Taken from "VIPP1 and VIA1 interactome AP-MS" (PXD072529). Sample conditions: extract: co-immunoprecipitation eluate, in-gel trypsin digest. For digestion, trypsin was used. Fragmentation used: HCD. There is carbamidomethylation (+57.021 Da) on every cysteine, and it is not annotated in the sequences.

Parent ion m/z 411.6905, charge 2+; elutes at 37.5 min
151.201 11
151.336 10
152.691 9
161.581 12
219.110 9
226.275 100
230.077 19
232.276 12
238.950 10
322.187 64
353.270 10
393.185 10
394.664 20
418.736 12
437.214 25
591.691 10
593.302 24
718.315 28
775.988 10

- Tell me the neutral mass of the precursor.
  In daltons, 821.366, from (m/z − 1.00728) × 2.

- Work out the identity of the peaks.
  - 322.19: y2 +FR
- 437.21: y3 +D
- 593.30: y5 +GV
- 230.08: b2 +ND

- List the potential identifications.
  1. NDGVDFR (95%)

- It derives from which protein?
  Acetohydroxy-acid reductoisomerase (CHLRE_10g434750v5, A8IAT4, Chlamydomonas reinhardtii), residues 191 to 197.

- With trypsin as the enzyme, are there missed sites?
  Zero missed sites.

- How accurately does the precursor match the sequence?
  The m/z should be 411.6907 in theory, so the error is -0.4 ppm.

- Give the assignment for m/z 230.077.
  The peak at m/z 230.077 is b2: the first 2 residues (ND), charge 1+.